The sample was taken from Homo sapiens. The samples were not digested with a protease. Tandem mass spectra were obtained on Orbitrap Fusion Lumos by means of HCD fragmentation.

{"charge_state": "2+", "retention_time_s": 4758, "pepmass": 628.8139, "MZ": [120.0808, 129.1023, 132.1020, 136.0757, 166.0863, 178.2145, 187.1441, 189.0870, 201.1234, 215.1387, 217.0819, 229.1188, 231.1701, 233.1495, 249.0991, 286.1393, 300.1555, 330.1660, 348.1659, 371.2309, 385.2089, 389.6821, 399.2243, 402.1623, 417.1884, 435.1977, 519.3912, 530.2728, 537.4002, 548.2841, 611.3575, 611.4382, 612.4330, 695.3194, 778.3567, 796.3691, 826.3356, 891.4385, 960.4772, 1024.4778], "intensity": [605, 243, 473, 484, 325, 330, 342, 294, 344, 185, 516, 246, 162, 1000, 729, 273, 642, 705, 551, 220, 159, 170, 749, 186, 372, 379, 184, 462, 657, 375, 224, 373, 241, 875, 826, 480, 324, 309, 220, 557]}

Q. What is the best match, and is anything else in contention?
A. (pyro)-QHVSLM(ox)TLDTI
ID confidence: 0.99

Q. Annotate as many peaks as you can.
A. 132.1020 y1, 189.0870 DT-CO internal, 201.1234 SL internal, 215.1387 y2-H2O, 217.0819 DT internal, 229.1188 LD internal, 233.1495 y2, 249.0991 b2, 330.1660 y3-H2O, 348.1659 b3, 389.6821 b7-H2O^2+, 417.1884 b4-H2O, 435.1977 b4, 530.2728 b5-H2O, 548.2841 b5, 695.3194 b6, 778.3567 b7-H2O, 796.3691 b7, 891.4385 b8-H2O, 960.4772 b9-CH4SO, 1024.4778 b9

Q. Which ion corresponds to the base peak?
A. What appears at m/z 233.1495 is y2, namely the last 2 residues (TI), charge 1+.

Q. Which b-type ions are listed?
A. b2, b3, b4, b5, b6, b7 and b9.

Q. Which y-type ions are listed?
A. y1 and y2.